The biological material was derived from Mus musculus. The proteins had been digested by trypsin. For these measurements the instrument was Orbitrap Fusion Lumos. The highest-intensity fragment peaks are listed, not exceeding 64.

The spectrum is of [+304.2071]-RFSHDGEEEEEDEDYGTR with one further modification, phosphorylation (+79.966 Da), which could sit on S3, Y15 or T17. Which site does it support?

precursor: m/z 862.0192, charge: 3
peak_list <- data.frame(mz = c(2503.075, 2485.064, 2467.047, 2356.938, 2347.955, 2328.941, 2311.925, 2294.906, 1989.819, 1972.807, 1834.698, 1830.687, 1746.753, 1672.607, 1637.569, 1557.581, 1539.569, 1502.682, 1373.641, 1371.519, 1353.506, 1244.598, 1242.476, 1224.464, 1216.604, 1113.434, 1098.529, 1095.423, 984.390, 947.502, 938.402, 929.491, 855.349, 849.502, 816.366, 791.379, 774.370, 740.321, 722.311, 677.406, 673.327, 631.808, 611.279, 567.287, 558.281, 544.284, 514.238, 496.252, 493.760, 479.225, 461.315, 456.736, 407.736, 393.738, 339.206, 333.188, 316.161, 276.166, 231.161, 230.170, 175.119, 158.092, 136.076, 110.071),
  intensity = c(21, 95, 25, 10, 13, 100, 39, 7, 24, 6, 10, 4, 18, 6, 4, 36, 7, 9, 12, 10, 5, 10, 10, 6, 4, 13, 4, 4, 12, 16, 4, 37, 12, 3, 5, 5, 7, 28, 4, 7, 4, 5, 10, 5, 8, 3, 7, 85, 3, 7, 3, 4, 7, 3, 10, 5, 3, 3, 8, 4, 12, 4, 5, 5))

Localized to S3: [+304.2071]-RFS[+79.9663]HDGEEEEEDEDYGTR. It is S3, and not Y15, that fits y4 at 496.252, y6 at 740.321 and y13 at 1557.581. Placement on S3 fits y4 at 496.252, y6 at 740.321 and y13 at 1557.581; placement on T17 does not.

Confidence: 99%
Fragment assignments:
immonium H 110.071
immonium Y 136.076
y1-17 158.092
y1 175.119
b1(2+) 231.161
y2 276.166
y3-17 316.161
y3 333.188
b3-98(2+) 339.206
b4-98(2+) 407.736
b1 461.315
y4-17 479.225
b6-98(2+) 493.760
y4 496.252
b5(2+) 514.238
b7-98(2+) 558.281
y5 611.279
b3-98 677.406
y6-18 722.311
y6 740.321
b11-98(2+) 816.366
y7 855.349
b5-98 929.491
b13-98(2+) 938.402
y8 984.390
y9-18 1095.423
y9 1113.434
y10-18 1224.464
y10 1242.476
b8-98 1244.598
y11-18 1353.506
y11 1371.519
b9-98 1373.641
b10-98 1502.682
y13-18 1539.569
y13 1557.581
y14 1672.607
b12-98 1746.753